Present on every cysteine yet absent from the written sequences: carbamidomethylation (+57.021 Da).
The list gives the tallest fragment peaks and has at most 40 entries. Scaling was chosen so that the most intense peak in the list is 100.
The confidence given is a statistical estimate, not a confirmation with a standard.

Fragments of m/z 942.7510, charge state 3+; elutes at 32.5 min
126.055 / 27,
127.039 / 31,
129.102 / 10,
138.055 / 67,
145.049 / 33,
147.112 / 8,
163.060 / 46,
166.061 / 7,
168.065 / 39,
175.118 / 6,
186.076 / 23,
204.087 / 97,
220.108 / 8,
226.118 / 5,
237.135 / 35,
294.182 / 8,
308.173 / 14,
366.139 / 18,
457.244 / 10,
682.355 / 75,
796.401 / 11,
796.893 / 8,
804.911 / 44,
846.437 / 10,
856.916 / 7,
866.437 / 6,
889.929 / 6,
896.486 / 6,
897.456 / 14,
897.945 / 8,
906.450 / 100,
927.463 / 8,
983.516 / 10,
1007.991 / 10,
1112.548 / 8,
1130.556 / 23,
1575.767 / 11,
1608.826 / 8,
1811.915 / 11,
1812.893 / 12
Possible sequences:
  VHAGN(+1216.42)FSTIPQYFK selected as M+1: fairly high, 90%
Modified residues: an N-glycan of composition HexNAc2Hex5 on N5
Chemical formula: C122H185N21O55
Calculated mass: 2824.2325 Da
Share of listed intensity explained: 67%
Cleavages seen: 8 of 13
Organism: Equus caballus
Precursor neutral mass: 2825.231 Da (M+1 peak)
Residues the ladder does not order: V1-H2, G4-F6, T8-I9, P10-Q11
Ions assigned: 129.102 (y1-H2O); 138.055 (ox HexNAc fragment); 147.112 (y1); 168.065 (ox HexNAc-2H2O); 186.076 (ox HexNAc-H2O); 204.087 (ox HexNAc); 226.118 (int. PQ); 237.135 (b2); 294.182 (y2); 308.173 (b3); 366.139 (ox HexHexNAc); 457.244 (y3); 682.355 (y5); 804.911 (Y0 2+); 896.486 (y7); 906.450 (Y1 2+); 927.463 (b9); 983.516 (y8); 1007.991 (Y2 2+); 1608.826 (Y0)

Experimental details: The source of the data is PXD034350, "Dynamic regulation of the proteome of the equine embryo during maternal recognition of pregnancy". Species of origin: Equus caballus. The study examines how the proteome and transcriptome of the equine embryo change during maternal recognition of pregnancy. Embryos were collected by uterine flushing from mares on days 10 to 13 after ovulation, and proteins were compared mainly between small (≤5 mm) and large (≥7 mm) embryos. Recorded for this sample: material: embryo (conceptus). Digestion protease: trypsin. MS instrument: Q Exactive HF | fragmentation: HCD.